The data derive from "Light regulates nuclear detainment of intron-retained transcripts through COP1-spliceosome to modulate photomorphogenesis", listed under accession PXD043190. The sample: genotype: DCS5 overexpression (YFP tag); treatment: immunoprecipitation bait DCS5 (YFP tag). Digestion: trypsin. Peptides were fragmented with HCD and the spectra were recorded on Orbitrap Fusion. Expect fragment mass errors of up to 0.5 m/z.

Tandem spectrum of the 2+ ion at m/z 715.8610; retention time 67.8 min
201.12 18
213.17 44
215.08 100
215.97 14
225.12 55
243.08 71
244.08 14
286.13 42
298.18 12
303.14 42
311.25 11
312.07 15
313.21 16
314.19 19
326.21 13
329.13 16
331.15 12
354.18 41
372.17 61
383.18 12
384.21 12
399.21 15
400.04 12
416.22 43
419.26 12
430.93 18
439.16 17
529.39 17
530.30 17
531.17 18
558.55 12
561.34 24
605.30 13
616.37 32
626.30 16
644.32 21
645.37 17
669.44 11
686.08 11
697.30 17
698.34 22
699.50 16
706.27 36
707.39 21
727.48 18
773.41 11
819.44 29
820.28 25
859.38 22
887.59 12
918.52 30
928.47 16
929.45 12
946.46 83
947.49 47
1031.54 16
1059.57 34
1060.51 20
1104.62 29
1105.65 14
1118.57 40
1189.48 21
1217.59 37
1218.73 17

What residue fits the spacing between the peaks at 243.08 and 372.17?
The two peaks differ by 129.09; this matches glutamate (E), residue mass 129.04.

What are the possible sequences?
1) ELEISDQSLLFH (confident)

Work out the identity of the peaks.
a2 (215.08) | b2-H2O (225.12) | b2 (243.08) | y2 (303.14) | b3-H2O (354.18) | b3 (372.17) | y3 (416.22) | y4 (529.39) | y5 (616.37) | y7 (859.38) | y8-H2O (928.47) | y8 (946.46) | y8 13C (947.49) | y9 (1059.57) | y9 13C (1060.51)